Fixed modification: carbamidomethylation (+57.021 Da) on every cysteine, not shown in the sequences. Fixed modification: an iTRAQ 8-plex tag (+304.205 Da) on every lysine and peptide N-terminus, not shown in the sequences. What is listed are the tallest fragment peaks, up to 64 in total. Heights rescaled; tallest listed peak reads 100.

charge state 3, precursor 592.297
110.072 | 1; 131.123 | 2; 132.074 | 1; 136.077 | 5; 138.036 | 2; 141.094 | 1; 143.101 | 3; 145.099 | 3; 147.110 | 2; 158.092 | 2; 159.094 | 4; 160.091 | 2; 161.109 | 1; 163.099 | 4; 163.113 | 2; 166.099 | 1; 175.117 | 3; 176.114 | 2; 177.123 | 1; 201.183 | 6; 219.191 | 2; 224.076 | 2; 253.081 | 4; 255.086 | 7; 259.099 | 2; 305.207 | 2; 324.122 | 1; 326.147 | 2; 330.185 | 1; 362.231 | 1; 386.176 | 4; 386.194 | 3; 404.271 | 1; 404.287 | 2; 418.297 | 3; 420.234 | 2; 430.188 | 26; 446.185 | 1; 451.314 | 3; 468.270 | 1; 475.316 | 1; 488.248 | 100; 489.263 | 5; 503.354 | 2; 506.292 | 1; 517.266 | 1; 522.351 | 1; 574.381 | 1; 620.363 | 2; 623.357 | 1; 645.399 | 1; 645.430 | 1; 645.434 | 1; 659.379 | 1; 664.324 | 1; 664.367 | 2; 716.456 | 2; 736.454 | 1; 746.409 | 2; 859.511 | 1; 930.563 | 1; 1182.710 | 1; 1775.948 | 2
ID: IMDLPQFQGEHR (0.50) or other (0.50)
Peak annotations: 110.072 [imm(H)], 158.092 [y1-NH3], 175.117 [y1], 418.297 [b1], 664.367 [b3]

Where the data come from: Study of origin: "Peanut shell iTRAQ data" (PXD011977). Sample species: Arachis hypogaea. Sample details: run type: fraction series; material: shell; extract: high-pH reversed-phase peptide fraction; itraq channels: mixed treatment conditions. The proteins had been digested by trypsin. Source instrument: TripleTOF 5600.